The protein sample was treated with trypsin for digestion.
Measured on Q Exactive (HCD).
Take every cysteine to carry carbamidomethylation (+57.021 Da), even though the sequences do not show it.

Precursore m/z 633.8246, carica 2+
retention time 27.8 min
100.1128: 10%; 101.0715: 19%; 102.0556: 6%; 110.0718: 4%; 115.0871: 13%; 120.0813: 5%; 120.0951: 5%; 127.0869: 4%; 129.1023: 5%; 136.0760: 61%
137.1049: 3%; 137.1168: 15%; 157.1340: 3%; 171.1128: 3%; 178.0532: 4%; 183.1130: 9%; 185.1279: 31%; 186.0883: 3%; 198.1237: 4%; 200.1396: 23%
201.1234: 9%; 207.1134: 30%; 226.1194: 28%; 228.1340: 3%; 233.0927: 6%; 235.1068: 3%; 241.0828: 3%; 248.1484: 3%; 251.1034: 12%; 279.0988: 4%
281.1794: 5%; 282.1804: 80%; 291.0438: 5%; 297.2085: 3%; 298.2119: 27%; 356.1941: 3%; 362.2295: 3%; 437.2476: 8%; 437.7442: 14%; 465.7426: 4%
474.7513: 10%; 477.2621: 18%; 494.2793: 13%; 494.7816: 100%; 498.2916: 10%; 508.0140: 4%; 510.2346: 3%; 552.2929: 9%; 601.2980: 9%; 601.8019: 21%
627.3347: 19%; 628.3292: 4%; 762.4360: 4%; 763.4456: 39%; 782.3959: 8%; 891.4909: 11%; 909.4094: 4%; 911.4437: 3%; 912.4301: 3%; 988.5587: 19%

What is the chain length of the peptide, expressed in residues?
It contains 10 residues.

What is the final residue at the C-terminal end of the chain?
Arginine [R].

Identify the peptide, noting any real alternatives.
YDPQK[+8.0142]EAELR[+10.0083] (fairly high)

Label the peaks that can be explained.
immonium Q 101.0715
immonium E 102.0556
immonium Y 136.0760
y1+ 185.1279
PQ-CO internal 198.1237
PQ internal 226.1194
a2+ 251.1034
b2+ 279.0988
y2+ 298.2119
PQK[+8.0142] internal 362.2295
y7-H2O++ 437.2476
y7-NH3++ 437.7442
y8++ 494.7816
y4+ 498.2916
y9++ 552.2929
y5+ 627.3347
y6+ 763.4456
y8+ 988.5587

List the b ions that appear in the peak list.
b2.

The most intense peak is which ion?
The identity of the m/z 494.7816 peak is y8++: the last 8 residues (PQKEAELR), charge 2+.

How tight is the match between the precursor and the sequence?
Theoretical m/z = 633.8258, thus error = -1.9 ppm.

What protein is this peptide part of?
Calponin-2 (CNN2, Q99439, Homo sapiens), residues 26 to 35.